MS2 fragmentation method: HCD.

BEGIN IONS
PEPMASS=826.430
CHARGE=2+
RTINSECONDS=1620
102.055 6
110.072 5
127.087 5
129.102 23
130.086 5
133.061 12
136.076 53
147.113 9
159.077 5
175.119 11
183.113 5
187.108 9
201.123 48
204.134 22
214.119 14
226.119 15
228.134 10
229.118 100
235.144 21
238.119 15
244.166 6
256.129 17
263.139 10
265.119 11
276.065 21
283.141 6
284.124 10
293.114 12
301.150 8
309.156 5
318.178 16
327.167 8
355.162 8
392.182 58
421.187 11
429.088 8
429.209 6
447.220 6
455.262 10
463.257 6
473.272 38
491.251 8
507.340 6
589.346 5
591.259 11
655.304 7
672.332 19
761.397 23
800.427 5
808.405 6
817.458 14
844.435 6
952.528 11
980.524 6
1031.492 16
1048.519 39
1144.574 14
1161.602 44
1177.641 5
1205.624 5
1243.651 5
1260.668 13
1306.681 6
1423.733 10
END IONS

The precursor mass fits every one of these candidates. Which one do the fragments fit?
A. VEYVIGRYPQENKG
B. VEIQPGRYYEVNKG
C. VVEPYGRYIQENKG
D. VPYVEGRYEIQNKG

Candidate A. b and y ions matched: 14 for A, 4 for B, 4 for C and 2 for D.

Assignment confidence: very high, 99%
Ions assigned:
Imm-E	102.06
Imm-Y	136.08
y(2)-NH3	187.11
a(2)	201.12
y(2)	204.13
int(PQ)	226.12
b(2)	229.12
int(YV-CO)	235.14
int(YV)	263.14
int(EY-CO)	265.12
int(EY)	293.11
y(3)-NH3	301.15
y(3)	318.18
int(PQE)	355.16
b(3)	392.18
y(4)-H2O	429.21
y(4)	447.22
a(4)	463.26
b(4)	491.25
y(6)-NH3	655.30
y(6)	672.33
b(7)-NH3	800.43
b(7)	817.46
a(8)	952.53
b(8)	980.52
y(9)-NH3	1031.49
y(9)	1048.52
y(10)-NH3	1144.57
y(10)	1161.60
a(10)	1177.64
b(10)	1205.62
y(11)-NH3	1243.65
y(11)	1260.67
y(12)	1423.73